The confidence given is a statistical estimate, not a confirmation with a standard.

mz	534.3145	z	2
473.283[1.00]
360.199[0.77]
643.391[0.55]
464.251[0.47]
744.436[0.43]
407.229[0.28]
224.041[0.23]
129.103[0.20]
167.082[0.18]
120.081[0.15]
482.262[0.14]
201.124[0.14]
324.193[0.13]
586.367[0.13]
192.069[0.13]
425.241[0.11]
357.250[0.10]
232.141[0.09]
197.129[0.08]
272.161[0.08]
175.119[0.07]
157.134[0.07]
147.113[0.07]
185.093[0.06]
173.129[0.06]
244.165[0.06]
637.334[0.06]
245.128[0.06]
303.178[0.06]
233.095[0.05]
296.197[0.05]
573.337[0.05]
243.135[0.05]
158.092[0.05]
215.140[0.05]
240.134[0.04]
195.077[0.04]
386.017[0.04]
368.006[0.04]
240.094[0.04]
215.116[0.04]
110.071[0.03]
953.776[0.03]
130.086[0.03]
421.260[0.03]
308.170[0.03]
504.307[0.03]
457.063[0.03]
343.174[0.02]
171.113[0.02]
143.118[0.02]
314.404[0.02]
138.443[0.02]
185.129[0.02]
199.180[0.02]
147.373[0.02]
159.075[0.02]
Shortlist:
#1 (pyro)-QIVTGIIGAGR | 0.99
Chemical formula: C47H82N14O14
Theoretical neutral mass: 1066.6135 Da
Cleavages seen: 8 of 10
Stretches of unproven order: Q1-V3
Matched peaks: 473.283 is y5, 360.199 is y4, 643.391 is y7, 464.251 is b5-H2O, 744.436 is y8, 407.229 is b4-H2O, 482.262 is b5, 201.124 is internal VT, 324.193 is b3, 586.367 is y6, 425.241 is b4, 232.141 is y2, 197.129 is a2, 272.161 is internal TGI, 175.119 is y1, 173.129 is internal VT-CO, 303.178 is y3, 296.197 is a3, 158.092 is y1-NH3, 215.116 is y2-NH3, 343.174 is y4-NH3, 171.113 is internal GI, 143.118 is internal GI-CO, 159.075 is internal TG

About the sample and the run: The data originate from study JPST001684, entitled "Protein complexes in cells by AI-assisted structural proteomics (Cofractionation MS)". Biological source: Bacillus subtilis subsp. subtilis str. 168. Recorded for this sample: strain: 168. The digestion used trypsin. The spectra were recorded on Q Exactive.